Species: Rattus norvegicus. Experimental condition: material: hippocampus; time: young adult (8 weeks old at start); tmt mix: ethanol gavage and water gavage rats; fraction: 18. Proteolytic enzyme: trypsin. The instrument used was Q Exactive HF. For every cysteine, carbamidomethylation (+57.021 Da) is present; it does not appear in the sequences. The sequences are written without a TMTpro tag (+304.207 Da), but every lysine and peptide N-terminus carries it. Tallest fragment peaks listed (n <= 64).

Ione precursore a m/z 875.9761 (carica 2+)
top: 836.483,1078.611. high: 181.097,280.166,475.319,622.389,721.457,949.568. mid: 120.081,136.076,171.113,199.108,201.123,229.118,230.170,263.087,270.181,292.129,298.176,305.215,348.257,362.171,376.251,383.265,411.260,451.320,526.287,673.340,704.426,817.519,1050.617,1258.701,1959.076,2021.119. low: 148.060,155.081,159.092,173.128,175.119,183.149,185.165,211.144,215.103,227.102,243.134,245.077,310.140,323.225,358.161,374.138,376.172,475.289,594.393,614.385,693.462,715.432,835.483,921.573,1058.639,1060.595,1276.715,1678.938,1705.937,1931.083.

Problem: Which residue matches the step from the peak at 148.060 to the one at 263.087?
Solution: Spacing 115.027 -> aspartate (D), residue mass 115.027.

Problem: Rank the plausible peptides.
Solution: AVFVDLEPTVIDE
Match confidence: 99%

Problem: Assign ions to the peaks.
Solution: b5 at 836.483, b7 at 1078.611, b3 at 622.389, b6 at 949.568, b4 at 721.457, int(PT-18) at 181.097, b2 at 475.319, int(PTV-18) at 280.166, int(PT) at 199.108, int(PTV) at 298.176, b1 at 376.251, immonium F at 120.081, y2 at 263.087, int(PT-28) at 171.113, y6 at 673.340, int(DL) at 229.118, a7 at 1050.617, int(TV) at 201.123, int(PTVID) at 526.287, int(PTVI) at 411.260, a1 at 348.257, cleaved tag at 305.215, int(FVD) at 362.171, b9-18 at 1258.701, int(VD) at 215.103, a6 at 921.573, int(LE) at 243.134, y3 at 376.172, y3-18 at 358.161, int(TV-28) at 173.128, y1 at 148.060, b7-18 at 1060.595, a3 at 594.393, y2-18 at 245.077, a4 at 693.462, int(EP) at 227.102, b9 at 1276.715

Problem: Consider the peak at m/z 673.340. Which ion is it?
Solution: m/z 673.340: y6, the last 6 residues (PTVIDE), charge 1+.

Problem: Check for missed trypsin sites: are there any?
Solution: No site was missed.

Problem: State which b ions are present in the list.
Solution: b1, b2, b3, b4, b5, b6, b7 and b9.

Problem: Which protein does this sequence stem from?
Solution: Tubulin alpha-1A chain (Tuba1a, P68370), residues 65 to 77 (not unique: other genes encoding it, 5).